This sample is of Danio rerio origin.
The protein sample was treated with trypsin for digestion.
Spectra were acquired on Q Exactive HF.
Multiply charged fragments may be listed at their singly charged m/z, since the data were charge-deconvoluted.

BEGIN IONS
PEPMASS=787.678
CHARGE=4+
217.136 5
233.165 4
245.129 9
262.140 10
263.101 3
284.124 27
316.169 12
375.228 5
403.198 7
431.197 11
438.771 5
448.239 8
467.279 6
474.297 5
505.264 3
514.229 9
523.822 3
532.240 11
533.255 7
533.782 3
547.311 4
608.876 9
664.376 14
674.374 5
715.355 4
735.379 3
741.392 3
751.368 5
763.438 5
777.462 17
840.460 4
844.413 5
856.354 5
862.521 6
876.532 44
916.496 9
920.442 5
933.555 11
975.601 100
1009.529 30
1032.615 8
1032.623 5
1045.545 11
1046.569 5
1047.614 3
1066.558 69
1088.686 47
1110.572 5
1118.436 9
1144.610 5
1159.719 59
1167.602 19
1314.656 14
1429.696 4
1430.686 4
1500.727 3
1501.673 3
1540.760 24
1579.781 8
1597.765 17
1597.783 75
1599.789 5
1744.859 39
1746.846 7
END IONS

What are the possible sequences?
ILSHNVIVVIAMLFPADFTPEVH[Carbamidomethyl]VSVDK
Assignment confidence: 0.90
Close rivals: none

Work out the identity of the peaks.
217.136 -> b4-H2O^2+; 245.129 -> int FP; 262.140 -> y2; 263.101 -> int DF; 284.124 -> int PAD; 316.169 -> int IAM; 438.771 -> b8^2+; 448.239 -> y4; 532.240 -> int PADFT; 533.782 -> y9^2+; 547.311 -> y5; 664.376 -> b6; 715.355 -> y12^2+; 741.392 -> y6; 777.462 -> b7; 840.460 -> y7; 876.532 -> b8; 975.601 -> b9; 1066.558 -> y9; 1088.686 -> b10; 1159.719 -> b11; 1167.602 -> y10; 1429.696 -> y12; 1500.727 -> y13; 1579.781 -> y14-H2O; 1597.783 -> y14; 1744.859 -> y15